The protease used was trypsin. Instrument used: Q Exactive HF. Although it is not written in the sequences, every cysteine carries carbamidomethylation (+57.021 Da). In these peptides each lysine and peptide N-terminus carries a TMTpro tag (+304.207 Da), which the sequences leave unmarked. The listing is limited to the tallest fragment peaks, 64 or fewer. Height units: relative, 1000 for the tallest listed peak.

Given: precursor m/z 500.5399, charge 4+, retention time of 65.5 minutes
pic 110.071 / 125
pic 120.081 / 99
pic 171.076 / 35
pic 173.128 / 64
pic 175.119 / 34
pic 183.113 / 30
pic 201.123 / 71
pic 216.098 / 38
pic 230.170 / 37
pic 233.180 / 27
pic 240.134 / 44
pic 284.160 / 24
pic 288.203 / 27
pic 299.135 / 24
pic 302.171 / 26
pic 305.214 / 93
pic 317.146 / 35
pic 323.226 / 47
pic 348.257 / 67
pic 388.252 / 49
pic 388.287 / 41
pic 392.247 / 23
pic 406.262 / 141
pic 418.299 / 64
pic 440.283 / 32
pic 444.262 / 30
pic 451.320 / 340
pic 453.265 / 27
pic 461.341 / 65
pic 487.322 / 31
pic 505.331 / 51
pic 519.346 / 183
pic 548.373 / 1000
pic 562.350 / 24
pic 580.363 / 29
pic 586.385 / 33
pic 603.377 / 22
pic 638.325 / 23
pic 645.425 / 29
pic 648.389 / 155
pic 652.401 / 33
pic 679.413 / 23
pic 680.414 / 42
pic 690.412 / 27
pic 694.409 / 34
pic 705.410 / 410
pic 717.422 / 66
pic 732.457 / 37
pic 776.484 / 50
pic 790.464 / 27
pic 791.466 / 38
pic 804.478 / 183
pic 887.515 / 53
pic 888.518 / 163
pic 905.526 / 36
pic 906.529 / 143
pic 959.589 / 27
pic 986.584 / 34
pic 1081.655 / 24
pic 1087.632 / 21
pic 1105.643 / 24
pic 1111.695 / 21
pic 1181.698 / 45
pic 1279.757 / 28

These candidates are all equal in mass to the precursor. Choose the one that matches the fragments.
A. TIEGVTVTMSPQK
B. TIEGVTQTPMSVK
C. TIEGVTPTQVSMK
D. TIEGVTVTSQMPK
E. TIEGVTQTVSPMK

Candidate D. Series b and y, matched ions: 8 for A, 7 for B, 7 for C, 10 for D and 8 for E.

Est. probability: 99%
Peak labels: 451.320 = y1, 548.373 = y2, 679.413 = y3, 406.262 = b1, 519.346 = b2, 648.389 = b3, 705.410 = b4, 804.478 = b5, 905.526 = b6, 1105.643 = b8, 887.515 = b6-H2O, 986.584 = b7-H2O, 1087.632 = b8-H2O, 776.484 = a5, 173.128 = internal VT-CO, 183.113 = internal VT-H2O, 201.123 = internal VT, 216.098 = internal SQ, 284.160 = internal TVT-H2O, 299.135 = internal TSQ-H2O, 302.171 = internal TVT, 317.146 = internal TSQ, 305.214 = cleaved tag